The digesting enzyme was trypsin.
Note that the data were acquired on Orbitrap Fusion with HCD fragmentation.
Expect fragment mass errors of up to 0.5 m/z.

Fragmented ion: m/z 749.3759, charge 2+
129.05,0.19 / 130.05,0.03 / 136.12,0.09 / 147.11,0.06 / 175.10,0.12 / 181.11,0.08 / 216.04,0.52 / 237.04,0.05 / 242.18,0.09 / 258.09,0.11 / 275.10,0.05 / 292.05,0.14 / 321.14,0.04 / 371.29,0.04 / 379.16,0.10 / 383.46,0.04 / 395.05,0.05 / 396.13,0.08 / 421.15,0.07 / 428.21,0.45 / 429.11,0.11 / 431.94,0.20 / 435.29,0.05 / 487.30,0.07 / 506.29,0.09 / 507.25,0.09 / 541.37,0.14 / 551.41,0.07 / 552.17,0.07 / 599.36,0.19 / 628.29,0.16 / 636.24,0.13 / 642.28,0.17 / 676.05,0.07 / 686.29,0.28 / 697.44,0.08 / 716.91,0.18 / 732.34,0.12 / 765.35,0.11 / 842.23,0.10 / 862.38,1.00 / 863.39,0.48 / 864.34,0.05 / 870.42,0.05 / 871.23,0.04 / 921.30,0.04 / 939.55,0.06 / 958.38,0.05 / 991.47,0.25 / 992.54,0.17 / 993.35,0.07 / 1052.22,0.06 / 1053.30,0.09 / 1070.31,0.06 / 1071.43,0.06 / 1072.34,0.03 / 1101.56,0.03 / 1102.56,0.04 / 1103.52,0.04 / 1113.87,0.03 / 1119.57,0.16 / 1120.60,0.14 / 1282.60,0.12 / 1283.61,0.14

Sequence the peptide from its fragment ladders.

The precursor m/z of 749.3759 at charge 2+ translates to a neutral mass of 1496.737 Da.

y ions, from the C-terminus, starting at water plus a proton (19.018):
y1 175.10: +156.08 = R
y ion 428.21: +253.11 = perhaps P + R (order unknown)
y ion 541.37: +113.16 = L/I
y ion 628.29: +86.92 = S
y ion 765.35: +137.06 = H
y ion 862.38: +97.03 = P
y ion 991.47: +129.09 = E
y ion 1119.57: +128.10 = K/Q
y ion 1282.60: +163.03 = Y
From the last y ion up to MH+: 215.14 = perhaps K/Q + S, or N + T (order unknown)

We read the b series from the N-terminus, starting from a proton (1.007):
b2 216.04: +215.03 = perhaps K/Q + S, or N + T (order unknown)
b3 379.16: +163.12 = Y
b5 636.24: +257.08 = perhaps A + W, or E + K/Q, or R + T (order unknown)
b ion 870.42: +234.18 = an unresolved gap
b ion 1070.31: +199.89 = perhaps A + E, or C + P, or L/I + S, or T + V (order unknown)

Reading, N- to C-terminus: <215.03>Y(K/Q)EPHSL<253.11>R (unresolved stretches are given as masses). L stands for leucine or isoleucine, which have the same mass.

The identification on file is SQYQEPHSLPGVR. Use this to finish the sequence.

SQ accounts for the 215.03 gap (calc. 215.091).
PGV accounts for the 253.11 gap (calc. 253.143).
Calculated mass 1496.737 Da; observed 1496.737 Da.

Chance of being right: 99%
Labelled peaks: imm Y (136.12); y1 (175.10); b2 (216.04); b3 (379.16); y4 (428.21); y4 isotope (429.11); y8^2 (431.94); y9-18^2 (487.30); y5 (541.37); y6 (628.29); b5 (636.24); y11^2 (642.28); y7 (765.35); y8 (862.38); y8 isotope (863.39); b7 (870.42); b7 isotope (871.23); y9 (991.47); y9 isotope (992.54); b9 (1070.31); y10-18 (1101.56); y10-17 (1102.56); y10 (1119.57); y10 isotope (1120.60); y11 (1282.60)